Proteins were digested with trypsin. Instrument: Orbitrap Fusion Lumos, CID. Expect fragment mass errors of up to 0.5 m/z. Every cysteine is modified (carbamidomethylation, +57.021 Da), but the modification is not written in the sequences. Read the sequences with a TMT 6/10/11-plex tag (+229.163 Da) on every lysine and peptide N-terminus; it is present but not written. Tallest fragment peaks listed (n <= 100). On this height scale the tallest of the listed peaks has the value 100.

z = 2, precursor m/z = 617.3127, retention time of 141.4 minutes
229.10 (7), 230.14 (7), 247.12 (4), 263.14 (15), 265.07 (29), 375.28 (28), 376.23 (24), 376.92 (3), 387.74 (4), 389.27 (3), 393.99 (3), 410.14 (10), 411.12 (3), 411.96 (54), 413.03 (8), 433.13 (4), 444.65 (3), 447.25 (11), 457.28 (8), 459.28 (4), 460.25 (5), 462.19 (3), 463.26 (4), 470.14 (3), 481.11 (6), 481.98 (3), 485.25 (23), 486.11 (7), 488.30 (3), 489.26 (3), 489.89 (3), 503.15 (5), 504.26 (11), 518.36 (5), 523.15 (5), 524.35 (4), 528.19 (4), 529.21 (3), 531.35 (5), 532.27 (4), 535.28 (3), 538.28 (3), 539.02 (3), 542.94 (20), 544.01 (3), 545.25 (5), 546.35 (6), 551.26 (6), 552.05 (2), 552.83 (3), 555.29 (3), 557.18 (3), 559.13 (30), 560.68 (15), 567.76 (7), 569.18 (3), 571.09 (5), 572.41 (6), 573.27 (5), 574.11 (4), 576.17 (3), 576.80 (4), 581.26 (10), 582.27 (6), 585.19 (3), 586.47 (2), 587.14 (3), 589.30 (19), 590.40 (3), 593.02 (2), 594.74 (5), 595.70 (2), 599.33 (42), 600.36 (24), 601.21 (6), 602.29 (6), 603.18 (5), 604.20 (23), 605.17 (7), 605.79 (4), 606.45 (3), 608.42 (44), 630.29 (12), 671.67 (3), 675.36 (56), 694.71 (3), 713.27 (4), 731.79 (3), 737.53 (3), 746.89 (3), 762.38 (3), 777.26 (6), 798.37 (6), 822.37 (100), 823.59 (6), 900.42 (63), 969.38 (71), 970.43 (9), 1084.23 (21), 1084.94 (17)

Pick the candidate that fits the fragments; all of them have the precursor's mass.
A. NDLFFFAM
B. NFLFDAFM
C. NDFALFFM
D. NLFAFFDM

D - NLFAFFDM.

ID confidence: 0.99
Annotated peaks:
822.37 → b5
969.38 → b6
675.36 → b4
411.96 → y3
608.42 → p-H2O++
559.13 → y4
265.07 → y2
604.20 → b3
1084.23 → b7
630.29 → y5
970.43 → b6 isotope
413.03 → y3 isotope
457.28 → b2
605.17 → b3 isotope
777.26 → y6